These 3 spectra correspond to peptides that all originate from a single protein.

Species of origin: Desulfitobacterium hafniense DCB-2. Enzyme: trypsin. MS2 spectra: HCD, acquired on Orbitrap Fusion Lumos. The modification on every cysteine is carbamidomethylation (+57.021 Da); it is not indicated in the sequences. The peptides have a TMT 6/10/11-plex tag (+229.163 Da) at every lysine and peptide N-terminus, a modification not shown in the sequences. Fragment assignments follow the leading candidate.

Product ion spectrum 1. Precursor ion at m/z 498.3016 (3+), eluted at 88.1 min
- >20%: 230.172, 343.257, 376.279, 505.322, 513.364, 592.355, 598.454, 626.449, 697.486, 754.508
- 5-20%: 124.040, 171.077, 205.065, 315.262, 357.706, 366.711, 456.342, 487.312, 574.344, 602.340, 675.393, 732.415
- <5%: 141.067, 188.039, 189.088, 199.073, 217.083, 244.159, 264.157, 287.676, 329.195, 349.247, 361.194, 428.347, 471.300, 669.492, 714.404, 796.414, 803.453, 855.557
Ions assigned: 376.279 [y(1) +K] | 505.322 [y(2) +E] | 592.355 [y(3) +S] | 796.414 [y(5) +GM(+15.99)] | 343.257 [b(1) +I] | 456.342 [b(2) +L] | 513.364 [b(3) +G] | 626.449 [b(4) +L] | 697.486 [b(5) +A] | 754.508 [b(6) +G] | 487.312 [y(2)-H2O] | 244.159 [y(2)-H2O 2+] | 574.344 [y(3)-H2O] | 287.676 [y(3)-H2O 2+] | 675.393 [y(4)-CH4SO] | 361.194 [y(4)-H2O 2+] | 732.415 [y(5)-CH4SO] | 803.453 [y(6)-CH4SO] | 315.262 [a(1)] | 428.347 [a(2)] | 598.454 [a(4)] | 669.492 [a(5)] | 189.088 [SE-CO internal] | 199.073 [SE-H2O internal] | 205.065 [GM(+15.99) internal] | 217.083 [SE internal] | 230.172 [tag ion]
Likeliest peptide: ILGLAGM(+15.99)SEK
Estimated probability: 0.99

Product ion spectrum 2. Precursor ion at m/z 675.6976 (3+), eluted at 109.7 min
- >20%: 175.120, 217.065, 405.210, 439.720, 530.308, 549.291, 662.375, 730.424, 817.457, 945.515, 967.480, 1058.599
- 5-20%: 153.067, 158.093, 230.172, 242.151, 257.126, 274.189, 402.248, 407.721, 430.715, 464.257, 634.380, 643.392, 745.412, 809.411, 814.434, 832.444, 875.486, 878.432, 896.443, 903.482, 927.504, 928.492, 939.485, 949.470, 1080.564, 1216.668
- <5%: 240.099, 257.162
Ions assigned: 175.120 [y(1) +R] | 274.189 [y(2) +V] | 402.248 [y(3) +Q] | 530.308 [y(4) +Q] | 643.392 [y(5) +I] | 730.424 [y(6) +S] | 817.457 [y(7) +S] | 945.515 [y(8) +Q] | 1058.599 [y(9) +I] | 1216.668 [y(11) +SA] | 549.291 [b(3) +FGD] | 662.375 [b(4) +I] | 809.411 [b(5) +M(+15.99)] | 896.443 [b(6) +S] | 967.480 [b(7) +A] | 1080.564 [b(8) +I] | 158.093 [y(1)-NH3] | 257.162 [y(2)-NH3] | 927.504 [y(8)-H2O] | 928.492 [y(8)-NH3] | 464.257 [y(8)-H2O 2+] | 745.412 [b(5)-CH4SO] | 832.444 [b(6)-CH4SO] | 878.432 [b(6)-H2O] | 903.482 [b(7)-CH4SO] | 949.470 [b(7)-H2O] | 634.380 [a(4)] | 939.485 [a(7)] | 242.151 [IQ internal] | 257.126 [QQ internal] | 230.172 [tag ion]
Likeliest peptide: FGDIM(+15.99)SAIQSSIQQVR
Estimated probability: 0.99

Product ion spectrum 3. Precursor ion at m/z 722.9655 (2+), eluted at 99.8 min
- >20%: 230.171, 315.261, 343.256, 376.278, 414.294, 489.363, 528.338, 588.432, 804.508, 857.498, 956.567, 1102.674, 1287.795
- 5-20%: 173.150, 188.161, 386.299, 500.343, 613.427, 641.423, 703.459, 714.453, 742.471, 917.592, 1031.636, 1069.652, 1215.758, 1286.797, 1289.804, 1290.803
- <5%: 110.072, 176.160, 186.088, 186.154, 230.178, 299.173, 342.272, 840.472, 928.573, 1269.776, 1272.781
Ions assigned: 376.278 [y(1) +K] | 489.363 [y(2) +I] | 588.432 [y(3) +V] | 703.459 [y(4) +D] | 804.508 [y(5) +T] | 917.592 [y(6) +I] | 1031.636 [y(7) +N] | 1102.674 [y(8) +A] | 343.256 [b(1) +I] | 414.294 [b(2) +A] | 528.338 [b(3) +N] | 641.423 [b(4) +I] | 742.471 [b(5) +T] | 857.498 [b(6) +D] | 956.567 [b(7) +V] | 1069.652 [b(8) +I] | 840.472 [b(6)-NH3] | 315.261 [a(1)] | 386.299 [a(2)] | 500.343 [a(3)] | 613.427 [a(4)] | 928.573 [a(7)] | 714.453 [prec-NH3 2+] | 186.088 [AN internal] | 299.173 [ANI internal] | 230.171 [tag ion]
Likeliest peptide: IANITDVIK
Estimated probability: 0.99

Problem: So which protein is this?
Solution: Methyl-accepting chemotaxis sensory transducer (Dhaf_4393, B8FVJ6).

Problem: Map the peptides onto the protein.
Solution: ILGLAGMSEK (244-253), IANITDVIK (268-276), FGDIMSAIQSSIQQVR (363-378).

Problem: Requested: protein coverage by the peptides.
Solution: Of the 415 residues in the protein, the peptides cover 35, or 8%.